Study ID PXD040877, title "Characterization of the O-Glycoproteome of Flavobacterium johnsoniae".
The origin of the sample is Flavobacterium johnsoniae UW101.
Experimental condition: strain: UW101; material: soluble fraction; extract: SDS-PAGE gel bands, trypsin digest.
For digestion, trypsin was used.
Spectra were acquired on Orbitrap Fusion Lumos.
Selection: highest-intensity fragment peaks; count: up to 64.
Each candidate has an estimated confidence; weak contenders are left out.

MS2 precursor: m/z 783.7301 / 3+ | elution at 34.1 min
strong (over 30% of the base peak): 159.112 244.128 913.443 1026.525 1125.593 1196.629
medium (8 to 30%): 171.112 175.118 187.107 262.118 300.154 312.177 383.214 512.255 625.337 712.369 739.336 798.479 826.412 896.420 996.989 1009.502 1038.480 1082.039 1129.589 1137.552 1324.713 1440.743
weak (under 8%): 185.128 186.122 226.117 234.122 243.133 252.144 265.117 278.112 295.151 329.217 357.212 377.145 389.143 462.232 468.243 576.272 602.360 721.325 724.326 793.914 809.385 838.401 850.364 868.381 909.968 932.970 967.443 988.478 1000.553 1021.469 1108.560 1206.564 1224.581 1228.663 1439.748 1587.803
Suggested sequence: SVGLEYNFDKAVISNSLEAHR - secure, 99%
Calculated mass: 2348.1761 Da; Precursor error: -3.2 ppm; Share of listed intensity explained: 80%; Backbone bonds with an ion: 16 of 20; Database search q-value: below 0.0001; Protein match: DSBA oxidoreductase (Fjoh_2718, A5FGC4); Residues: 82-102; Taxon: Flavobacterium johnsoniae; Stretches of unproven order: S1-V2, E5-N7, D9-K10
Fragment assignments: y1+ (175.118), y2+ (312.177), y3+ (383.214), y4+ (512.255), y5+ (625.337), y6+ (712.369), y7+ (826.412), y8+ (913.443), y9+ (1026.525), y10+ (1125.593), y11+ (1196.629), y13+ (1439.748), y14++ (793.914), y17++ (996.989), y19++ (1082.039), b2+ (187.107), b3+ (244.128), b4+ (357.212), b11+ (1224.581), y2-NH3+ (295.151), y7-NH3+ (809.385), y8-NH3+ (896.420), y9-NH3+ (1009.502), y10-NH3+ (1108.560), y17-NH3++ (988.478), b3-H2O+ (226.117), b5-H2O+ (468.243), b11-H2O+ (1206.564), a2+ (159.112), a4+ (329.217), internal-GL (171.112), internal-NF-CO (234.122), internal-LE (243.133), internal-NF (262.118), internal-YN (278.112), internal-GLE (300.154), internal-NFD (377.145), internal-FDKA (462.232), y13+ M+1 (1440.743)